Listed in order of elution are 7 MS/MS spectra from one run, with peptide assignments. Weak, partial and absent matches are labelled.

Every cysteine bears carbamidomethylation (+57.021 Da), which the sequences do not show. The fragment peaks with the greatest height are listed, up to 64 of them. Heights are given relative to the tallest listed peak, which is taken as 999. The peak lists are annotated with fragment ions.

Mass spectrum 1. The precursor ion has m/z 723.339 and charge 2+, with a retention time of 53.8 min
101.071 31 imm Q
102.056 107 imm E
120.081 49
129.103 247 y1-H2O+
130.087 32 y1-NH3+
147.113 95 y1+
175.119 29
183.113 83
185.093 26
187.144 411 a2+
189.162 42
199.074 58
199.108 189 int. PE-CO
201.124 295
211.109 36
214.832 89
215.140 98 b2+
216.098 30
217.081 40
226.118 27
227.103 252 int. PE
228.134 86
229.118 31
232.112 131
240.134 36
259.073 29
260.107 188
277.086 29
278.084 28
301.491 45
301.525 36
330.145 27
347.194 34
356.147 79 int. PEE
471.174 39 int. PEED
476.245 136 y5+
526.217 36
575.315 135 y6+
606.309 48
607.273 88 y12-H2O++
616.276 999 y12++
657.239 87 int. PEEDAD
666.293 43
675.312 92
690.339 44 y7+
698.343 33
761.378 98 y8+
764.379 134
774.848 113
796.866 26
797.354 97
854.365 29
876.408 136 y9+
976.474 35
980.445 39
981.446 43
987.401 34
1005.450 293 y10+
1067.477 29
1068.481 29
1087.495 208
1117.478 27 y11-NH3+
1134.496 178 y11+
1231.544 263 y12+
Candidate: TIPEEDADVGQGSK, probability 99%
Bonds covered: 9 of 13; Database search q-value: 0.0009

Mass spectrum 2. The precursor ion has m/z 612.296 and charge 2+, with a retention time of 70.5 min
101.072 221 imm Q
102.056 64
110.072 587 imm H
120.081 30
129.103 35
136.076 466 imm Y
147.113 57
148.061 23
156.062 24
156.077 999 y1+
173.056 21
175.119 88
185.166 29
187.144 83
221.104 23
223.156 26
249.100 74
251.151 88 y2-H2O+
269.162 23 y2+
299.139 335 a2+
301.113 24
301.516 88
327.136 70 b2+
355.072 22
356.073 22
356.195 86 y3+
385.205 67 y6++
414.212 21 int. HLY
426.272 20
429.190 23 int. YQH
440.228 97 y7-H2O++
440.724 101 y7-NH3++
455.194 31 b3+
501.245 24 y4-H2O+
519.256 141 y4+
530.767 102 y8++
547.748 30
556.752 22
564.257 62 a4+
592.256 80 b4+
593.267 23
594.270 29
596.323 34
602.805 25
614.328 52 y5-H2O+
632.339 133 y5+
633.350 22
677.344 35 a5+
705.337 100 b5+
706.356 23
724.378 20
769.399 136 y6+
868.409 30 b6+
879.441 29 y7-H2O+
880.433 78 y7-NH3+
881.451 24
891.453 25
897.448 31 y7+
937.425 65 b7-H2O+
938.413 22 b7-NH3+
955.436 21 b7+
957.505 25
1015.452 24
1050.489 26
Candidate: YYQHLYSIH, probability 99%
Bonds covered: 8 of 8; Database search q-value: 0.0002

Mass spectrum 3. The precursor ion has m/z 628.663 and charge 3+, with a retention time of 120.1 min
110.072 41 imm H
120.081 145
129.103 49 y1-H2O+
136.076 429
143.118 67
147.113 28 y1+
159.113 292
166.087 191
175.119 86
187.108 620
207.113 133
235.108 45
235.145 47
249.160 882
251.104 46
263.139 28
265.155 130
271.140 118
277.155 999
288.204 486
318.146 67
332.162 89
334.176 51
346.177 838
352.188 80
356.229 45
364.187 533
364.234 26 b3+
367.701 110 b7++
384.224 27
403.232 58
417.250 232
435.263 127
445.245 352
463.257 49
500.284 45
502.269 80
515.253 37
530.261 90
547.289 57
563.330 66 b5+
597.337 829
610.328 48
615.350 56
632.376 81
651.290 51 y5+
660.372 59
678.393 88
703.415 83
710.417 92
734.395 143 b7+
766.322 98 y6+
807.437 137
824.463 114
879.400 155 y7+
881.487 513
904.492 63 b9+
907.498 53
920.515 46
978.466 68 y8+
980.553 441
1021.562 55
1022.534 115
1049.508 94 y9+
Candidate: HIIAQNGVAVIDCSWAK with an M+2 precursor, probability 90%
Bonds covered: 9 of 16; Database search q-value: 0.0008; Protein: 18S rRNA aminocarboxypropyltransferase (TSR3, A0A8V0ZE90)

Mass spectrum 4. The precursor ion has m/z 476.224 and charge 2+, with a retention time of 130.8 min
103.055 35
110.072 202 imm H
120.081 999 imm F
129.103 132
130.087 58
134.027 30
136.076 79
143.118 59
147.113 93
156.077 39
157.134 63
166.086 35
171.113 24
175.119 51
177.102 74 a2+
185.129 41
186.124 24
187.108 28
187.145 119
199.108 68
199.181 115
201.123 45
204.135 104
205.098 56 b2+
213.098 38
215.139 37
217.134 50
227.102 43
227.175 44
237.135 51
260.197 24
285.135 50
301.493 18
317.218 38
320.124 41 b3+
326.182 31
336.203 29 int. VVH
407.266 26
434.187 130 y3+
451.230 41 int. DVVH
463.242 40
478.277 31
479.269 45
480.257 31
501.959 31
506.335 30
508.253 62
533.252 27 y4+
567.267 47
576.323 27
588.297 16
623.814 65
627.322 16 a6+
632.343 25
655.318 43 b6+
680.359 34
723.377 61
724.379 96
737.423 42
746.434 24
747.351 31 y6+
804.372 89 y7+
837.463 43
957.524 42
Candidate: FGDVVHFM, probability 85%
Bonds covered: 6 of 7; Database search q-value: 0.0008

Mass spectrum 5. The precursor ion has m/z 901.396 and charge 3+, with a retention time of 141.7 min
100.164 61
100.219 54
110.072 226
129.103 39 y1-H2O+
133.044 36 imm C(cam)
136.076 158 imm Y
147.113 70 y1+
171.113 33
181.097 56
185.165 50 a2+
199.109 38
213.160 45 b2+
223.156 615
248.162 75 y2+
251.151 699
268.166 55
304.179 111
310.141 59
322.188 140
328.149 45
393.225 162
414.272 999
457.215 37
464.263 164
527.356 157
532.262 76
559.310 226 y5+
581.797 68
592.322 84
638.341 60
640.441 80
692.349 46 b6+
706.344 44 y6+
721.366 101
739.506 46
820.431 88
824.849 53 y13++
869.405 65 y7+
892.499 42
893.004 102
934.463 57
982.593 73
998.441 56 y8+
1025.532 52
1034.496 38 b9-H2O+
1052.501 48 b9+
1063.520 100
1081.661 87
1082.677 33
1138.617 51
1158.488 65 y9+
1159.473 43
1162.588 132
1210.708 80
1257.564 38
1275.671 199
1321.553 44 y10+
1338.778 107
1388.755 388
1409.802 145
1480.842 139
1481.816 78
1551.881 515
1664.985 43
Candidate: VLYCGVCSLPTEYCEYM[Oxidation]PDVTK with an M+2 precursor, probability 90%
Bonds covered: 11 of 21; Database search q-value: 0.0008; Protein: Density-regulated protein (DENR, Q5ZJ39)

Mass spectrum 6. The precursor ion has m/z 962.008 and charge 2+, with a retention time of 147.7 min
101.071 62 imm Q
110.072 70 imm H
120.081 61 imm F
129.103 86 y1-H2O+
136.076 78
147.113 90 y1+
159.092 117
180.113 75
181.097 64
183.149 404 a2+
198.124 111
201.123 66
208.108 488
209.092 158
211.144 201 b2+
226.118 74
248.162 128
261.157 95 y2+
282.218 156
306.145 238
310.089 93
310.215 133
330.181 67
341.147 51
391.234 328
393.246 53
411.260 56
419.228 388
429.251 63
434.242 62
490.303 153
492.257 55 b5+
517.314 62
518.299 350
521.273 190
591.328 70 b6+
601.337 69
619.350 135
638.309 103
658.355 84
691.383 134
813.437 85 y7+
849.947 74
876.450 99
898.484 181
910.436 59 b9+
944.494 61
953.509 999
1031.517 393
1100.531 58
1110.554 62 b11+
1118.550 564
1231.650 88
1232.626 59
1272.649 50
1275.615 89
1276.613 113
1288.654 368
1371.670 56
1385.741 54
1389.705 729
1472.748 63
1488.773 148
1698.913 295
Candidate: PLSGHVGFDSLPDQLVNK, probability 50%

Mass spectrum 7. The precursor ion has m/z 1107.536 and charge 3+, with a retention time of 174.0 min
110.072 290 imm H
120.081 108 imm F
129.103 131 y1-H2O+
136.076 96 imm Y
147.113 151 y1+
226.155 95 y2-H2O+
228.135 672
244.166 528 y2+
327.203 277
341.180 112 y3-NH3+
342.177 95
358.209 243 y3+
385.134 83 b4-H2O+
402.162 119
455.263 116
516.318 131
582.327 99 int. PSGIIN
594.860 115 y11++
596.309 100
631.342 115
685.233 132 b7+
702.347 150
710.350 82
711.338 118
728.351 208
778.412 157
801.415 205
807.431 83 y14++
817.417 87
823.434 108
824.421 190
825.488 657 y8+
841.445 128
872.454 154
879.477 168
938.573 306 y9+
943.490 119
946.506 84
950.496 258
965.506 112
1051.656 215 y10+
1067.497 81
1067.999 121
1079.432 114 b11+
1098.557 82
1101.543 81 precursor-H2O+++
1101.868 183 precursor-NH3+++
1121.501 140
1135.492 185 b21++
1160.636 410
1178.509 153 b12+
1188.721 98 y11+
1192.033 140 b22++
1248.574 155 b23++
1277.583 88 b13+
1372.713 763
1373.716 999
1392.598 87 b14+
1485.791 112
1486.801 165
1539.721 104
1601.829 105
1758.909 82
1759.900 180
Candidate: CQGGN[Ammonia-loss]NAGHTVVVDSVEYDFHLLPSGIINPK, probability 15% or CQGGNN[Ammonia-loss]AGHTVVVDSVEYDFHLLPSGIINPK, probability 15% or CQ[Ammonia-loss]GGNNAGHTVVVDSVEYDFHLLPSGIINPK, probability 5%

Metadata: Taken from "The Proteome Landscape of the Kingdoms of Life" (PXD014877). The sample: organism: Gallus gallus; fraction: high-pH fraction 7. Digestion of the proteins employed trypsin. Note that the data were acquired on Q Exactive with HCD fragmentation.